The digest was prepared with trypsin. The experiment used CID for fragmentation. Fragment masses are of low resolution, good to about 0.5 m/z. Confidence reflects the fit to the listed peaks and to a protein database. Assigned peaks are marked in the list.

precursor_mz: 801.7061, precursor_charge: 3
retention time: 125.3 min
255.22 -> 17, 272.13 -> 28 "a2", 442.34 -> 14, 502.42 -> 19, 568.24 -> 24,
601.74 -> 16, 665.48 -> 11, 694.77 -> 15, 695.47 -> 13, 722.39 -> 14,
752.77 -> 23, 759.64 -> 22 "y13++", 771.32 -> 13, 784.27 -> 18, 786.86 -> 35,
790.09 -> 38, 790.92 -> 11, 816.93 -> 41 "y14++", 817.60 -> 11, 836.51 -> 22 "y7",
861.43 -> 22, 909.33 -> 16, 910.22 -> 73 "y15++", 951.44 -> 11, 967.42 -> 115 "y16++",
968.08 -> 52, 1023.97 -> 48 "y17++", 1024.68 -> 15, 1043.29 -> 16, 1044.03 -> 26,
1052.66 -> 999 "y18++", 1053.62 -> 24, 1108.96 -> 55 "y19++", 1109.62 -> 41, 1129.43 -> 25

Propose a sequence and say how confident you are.
WLGLDWDESVDK(+8)DNGYGPYR(+10), probability 99%